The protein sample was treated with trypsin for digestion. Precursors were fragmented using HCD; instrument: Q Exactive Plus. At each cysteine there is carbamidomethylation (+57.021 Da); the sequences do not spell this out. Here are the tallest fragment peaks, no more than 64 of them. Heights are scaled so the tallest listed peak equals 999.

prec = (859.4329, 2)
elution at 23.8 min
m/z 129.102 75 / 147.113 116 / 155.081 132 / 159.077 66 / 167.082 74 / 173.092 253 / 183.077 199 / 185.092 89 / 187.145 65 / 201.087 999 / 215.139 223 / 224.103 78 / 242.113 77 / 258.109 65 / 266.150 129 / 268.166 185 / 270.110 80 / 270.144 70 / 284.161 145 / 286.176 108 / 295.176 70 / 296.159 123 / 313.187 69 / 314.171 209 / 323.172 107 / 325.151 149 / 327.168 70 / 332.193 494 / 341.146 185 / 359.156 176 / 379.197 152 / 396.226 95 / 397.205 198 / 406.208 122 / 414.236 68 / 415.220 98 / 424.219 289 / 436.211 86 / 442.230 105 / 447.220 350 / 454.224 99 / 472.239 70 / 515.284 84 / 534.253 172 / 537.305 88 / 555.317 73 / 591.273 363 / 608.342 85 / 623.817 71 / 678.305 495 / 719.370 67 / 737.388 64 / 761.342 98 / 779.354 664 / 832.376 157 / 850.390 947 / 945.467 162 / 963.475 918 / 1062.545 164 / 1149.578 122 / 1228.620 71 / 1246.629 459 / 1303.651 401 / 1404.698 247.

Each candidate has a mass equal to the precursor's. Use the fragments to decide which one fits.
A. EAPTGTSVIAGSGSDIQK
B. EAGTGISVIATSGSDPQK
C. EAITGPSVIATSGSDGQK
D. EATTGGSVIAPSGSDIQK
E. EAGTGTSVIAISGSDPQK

Best fit: C
For the b and y ions, the match counts are 2 for A, 4 for B, 19 for C, 2 for D and 4 for E.

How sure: 0.99
Ion assignments: 129.102 = y1-H2O, 147.113 = y1, 155.081 = int GP, 159.077 = int TG, 167.082 = int PS-H2O, 173.092 = a2, 183.077 = b2-H2O, 185.092 = int PS, 187.145 = int IT-CO, 201.087 = b2, 215.139 = int IT, 224.103 = int GPS-H2O, 242.113 = int GPS, 266.150 = int PSV-H2O, 284.161 = int PSV, 286.176 = a3, 296.159 = b3-H2O, 314.171 = b3, 332.193 = y3, 397.205 = b4-H2O, 415.220 = b4, 447.220 = y4, 472.239 = b5, 534.253 = y5, 591.273 = y6, 623.817 = y13^2+, 678.305 = y7, 737.388 = b8-H2O, 761.342 = y8-H2O, 779.354 = y8, 832.376 = y9-H2O, 850.390 = y9, 945.467 = y10-H2O, 963.475 = y10, 1062.545 = y11, 1149.578 = y12, 1228.620 = y13-H2O, 1246.629 = y13, 1303.651 = y14, 1404.698 = y15